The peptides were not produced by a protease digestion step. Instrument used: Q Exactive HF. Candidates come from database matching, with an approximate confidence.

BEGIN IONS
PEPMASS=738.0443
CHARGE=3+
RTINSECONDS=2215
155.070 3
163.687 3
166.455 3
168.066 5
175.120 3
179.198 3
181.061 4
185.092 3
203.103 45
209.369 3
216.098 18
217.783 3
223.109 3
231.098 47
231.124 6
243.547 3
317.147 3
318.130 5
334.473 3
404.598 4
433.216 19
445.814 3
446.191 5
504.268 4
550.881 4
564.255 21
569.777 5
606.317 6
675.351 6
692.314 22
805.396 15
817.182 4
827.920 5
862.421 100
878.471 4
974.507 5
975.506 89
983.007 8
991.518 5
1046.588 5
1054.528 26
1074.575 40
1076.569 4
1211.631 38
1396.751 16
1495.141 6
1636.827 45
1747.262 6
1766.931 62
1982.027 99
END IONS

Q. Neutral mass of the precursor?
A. 2211.111 Da [(m/z − 1.00728) × 3].

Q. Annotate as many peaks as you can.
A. y(1) at 175.120; y(4) at 433.216; y(5) at 564.255; y(6) at 692.314; y(7) at 805.396; y(8) at 862.421; y(9) at 975.506; y(10) at 1074.575; y(11) at 1211.631; y(11)^2 at 606.317; y(13) at 1396.751; y(16) at 1766.931; y(18) at 1982.027; y(18)^2 at 991.518; b(2) at 231.098; b(3) at 318.130; b(4) at 446.191; b(10)^2 at 569.777; y(15)-NH3 at 1636.827; y(18)-NH3^2 at 983.007; a(2) at 203.103; int SQ at 216.098

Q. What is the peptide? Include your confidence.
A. TESQLQEGKHVIGLQMGSNR
P(correct): 99%

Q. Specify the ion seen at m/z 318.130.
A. The signal at m/z 318.130 corresponds to b(3), namely the first 3 residues (TES), charge 1+.

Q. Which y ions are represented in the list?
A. y1, y4, y5, y6, y7, y8, y9, y10, y11, y13, y16 and y18.

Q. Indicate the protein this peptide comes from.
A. Transgelin (TAGLN, Q01995), residues 164 to 183.

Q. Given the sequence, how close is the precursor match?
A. The calculated m/z equals 738.0428; accordingly, the error equals +2.0 ppm.